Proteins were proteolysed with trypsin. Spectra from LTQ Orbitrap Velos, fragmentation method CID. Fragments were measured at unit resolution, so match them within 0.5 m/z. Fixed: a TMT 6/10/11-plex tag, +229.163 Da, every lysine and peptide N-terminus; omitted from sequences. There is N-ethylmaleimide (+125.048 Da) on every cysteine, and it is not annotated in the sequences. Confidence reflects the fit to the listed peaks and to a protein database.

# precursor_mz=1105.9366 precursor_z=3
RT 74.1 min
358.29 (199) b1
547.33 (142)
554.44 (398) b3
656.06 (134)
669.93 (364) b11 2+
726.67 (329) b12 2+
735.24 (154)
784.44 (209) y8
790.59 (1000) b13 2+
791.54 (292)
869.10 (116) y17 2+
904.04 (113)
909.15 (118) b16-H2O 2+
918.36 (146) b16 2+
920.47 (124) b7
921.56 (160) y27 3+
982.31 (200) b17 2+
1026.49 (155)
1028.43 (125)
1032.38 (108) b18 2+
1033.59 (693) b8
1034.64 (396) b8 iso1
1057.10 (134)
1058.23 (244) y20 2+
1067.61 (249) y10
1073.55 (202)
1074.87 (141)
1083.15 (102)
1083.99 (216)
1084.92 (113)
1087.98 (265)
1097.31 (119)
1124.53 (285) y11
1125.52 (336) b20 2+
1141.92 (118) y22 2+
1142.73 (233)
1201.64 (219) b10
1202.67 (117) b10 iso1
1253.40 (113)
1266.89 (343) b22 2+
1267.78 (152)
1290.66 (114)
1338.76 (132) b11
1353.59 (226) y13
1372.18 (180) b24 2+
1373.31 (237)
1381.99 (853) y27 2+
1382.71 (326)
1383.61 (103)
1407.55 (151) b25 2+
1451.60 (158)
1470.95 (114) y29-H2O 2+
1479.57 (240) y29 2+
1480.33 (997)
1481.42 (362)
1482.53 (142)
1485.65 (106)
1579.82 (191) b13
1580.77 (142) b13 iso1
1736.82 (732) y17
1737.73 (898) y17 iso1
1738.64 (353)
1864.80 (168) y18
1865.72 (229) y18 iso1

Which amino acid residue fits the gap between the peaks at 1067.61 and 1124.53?
The separation is 56.92, consistent with glycine (G) at residue mass 57.02.

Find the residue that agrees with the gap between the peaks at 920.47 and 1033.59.
The gap is 113.12, which matches leucine or isoleucine (L/I), residue mass 113.08.

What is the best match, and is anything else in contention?
QPVPPTALPAHLQPSAQTQGPWPLASSGPR (0.99)